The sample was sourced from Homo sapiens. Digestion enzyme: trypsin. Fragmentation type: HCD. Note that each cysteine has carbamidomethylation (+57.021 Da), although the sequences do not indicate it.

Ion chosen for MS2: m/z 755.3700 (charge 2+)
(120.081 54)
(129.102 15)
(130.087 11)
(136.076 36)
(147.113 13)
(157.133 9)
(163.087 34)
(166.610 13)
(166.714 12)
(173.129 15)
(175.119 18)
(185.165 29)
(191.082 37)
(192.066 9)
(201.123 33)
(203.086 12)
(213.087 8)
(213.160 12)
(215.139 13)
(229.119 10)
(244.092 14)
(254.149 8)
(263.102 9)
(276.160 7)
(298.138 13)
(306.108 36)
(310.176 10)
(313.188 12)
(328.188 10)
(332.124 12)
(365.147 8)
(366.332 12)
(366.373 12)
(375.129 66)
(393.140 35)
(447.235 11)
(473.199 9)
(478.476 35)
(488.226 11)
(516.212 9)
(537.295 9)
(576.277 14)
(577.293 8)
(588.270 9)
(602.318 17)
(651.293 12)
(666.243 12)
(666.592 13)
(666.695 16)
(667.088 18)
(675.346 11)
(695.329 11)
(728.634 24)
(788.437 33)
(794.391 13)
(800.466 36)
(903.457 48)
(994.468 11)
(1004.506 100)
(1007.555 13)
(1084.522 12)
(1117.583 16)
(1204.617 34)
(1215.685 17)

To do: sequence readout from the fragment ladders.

The precursor m/z of 755.3700 at charge 2+ translates to a neutral mass of 1508.725 Da.

y series, read from the C-terminus, starting from water plus a proton (19.018):
y1 147.113: +128.095 = K
y2 310.176: +163.063 = Y
y3 447.235: +137.059 = H
y4 576.277: +129.042 = E
y5 675.346: +99.069 = V
y6 788.437: +113.091 = L/I
y7 903.457: +115.020 = D
y8 1004.506: +101.049 = T
y9 1117.583: +113.077 = L/I
y10 1204.617: +87.034 = S
MH+ - last y ion: 305.12 = a stretch of undetermined residues

b fragments, read from the N-terminus, starting with one proton (1.007):
b1 191.082: +190.075 = F with the terminal +43.01
b2 306.108: +115.026 = D
b3 393.140: +87.032 = S

The match is (carb)-FDSLTDLVEHYK (calculated mass 1508.715 Da). Note that the steps do not separate L from I.

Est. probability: 99%
Ion assignments: {"1004.506": "y8", "375.129": "b3-H2O", "120.081": "immonium F", "903.457": "y7", "191.082": "b1", "306.108": "b2", "136.076": "immonium Y", "393.140": "b3", "163.087": "a1", "1204.617": "y10", "201.123": "int. SL", "788.437": "y6", "185.165": "int. LV-CO", "1117.583": "y9", "173.129": "int. SL-CO", "129.102": "y1-H2O", "576.277": "y4", "147.113": "y1", "215.139": "int. LT", "213.160": "int. LV", "130.087": "y1-NH3", "675.346": "y5", "447.235": "y3", "328.188": "int. DLV", "310.176": "y2", "229.119": "int. DL", "365.147": "a3"}